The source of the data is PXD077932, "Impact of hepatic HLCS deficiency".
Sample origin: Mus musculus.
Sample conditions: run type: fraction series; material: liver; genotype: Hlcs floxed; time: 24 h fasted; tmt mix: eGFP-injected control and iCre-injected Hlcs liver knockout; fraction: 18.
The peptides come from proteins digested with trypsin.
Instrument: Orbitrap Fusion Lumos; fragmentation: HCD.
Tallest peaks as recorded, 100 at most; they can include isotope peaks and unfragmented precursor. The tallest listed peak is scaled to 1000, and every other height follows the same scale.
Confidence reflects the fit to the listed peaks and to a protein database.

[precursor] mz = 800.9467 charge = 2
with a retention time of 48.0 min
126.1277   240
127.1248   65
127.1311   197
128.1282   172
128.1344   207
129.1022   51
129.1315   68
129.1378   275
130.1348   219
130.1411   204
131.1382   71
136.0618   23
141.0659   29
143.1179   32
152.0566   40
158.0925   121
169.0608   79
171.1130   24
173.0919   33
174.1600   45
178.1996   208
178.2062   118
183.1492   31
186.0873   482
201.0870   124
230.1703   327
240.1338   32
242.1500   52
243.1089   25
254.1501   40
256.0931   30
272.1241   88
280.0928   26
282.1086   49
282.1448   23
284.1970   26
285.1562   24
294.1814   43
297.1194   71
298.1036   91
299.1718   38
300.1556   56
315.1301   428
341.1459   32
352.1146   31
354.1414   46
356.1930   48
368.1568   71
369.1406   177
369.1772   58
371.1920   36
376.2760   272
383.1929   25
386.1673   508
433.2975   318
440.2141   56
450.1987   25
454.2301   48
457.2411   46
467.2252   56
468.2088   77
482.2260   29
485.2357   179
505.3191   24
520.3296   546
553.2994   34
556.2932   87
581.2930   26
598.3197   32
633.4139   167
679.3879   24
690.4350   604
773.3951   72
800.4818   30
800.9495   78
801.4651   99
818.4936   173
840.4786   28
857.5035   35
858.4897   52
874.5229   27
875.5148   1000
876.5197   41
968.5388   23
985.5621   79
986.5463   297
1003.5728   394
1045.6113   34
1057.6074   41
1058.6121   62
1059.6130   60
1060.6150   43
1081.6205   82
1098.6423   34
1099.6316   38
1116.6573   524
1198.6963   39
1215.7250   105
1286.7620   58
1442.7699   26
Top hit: NAEAVLQGQGLSGK(tmt)
ID confidence: 99%
Modifications: a TMT 6/10/11-plex tag on K14
Formula: C65[13C]4H118N19[15N]O23
Error: +0.3 ppm
Bonds covered: 12 of 13
Protein match: Protein flightless-1 homolog (Flii, Q9JJ28)
Protein positions: 849-862
Neutral mass: 1599.879 Da
Residues whose order the peaks leave open: N1-A2
Ions assigned:
m/z 126.1277: reporter ion
m/z 127.1248: reporter ion
m/z 127.1311: reporter ion
m/z 128.1282: reporter ion
m/z 128.1344: reporter ion
m/z 129.1315: reporter ion
m/z 129.1378: reporter ion
m/z 130.1348: reporter ion
m/z 130.1411: reporter ion
m/z 131.1382: reporter ion
m/z 143.1179: internal AV-CO
m/z 158.0925: a2
m/z 169.0608: b2-NH3
m/z 171.1130: internal AV
m/z 173.0919: internal AE-CO
m/z 186.0873: b2
m/z 201.0870: internal AE
m/z 230.1703: cleaved tag
m/z 242.1500: internal LQ
m/z 243.1089: internal GQG
m/z 272.1241: internal AEA
m/z 282.1448: internal EAV-H2O
m/z 284.1970: internal AVL
m/z 297.1194: b3-H2O
m/z 298.1036: b3-NH3
m/z 299.1718: internal LQG
m/z 300.1556: internal EAV
m/z 315.1301: b3
m/z 356.1930: internal GQGL
m/z 368.1568: b4-H2O
m/z 369.1406: b4-NH3
m/z 371.1920: internal AEAV
m/z 376.2760: y1
m/z 386.1673: b4
m/z 433.2975: y2
m/z 457.2411: a5
m/z 467.2252: b5-H2O
m/z 468.2088: b5-NH3
m/z 485.2357: b5
m/z 520.3296: y3
m/z 581.2930: b6-NH3
m/z 598.3197: b6
m/z 633.4139: y4
m/z 690.4350: y5
m/z 800.9495: precursor^2+
m/z 818.4936: y6
m/z 857.5035: y7-H2O
m/z 858.4897: y7-NH3
m/z 875.5148: y7
m/z 876.5197: y7 isotope
m/z 985.5621: y8-H2O
m/z 986.5463: y8-NH3
m/z 1003.5728: y8
m/z 1098.6423: y9-H2O
m/z 1099.6316: y9-NH3
m/z 1116.6573: y9
m/z 1198.6963: y10-NH3
m/z 1215.7250: y10
m/z 1286.7620: y11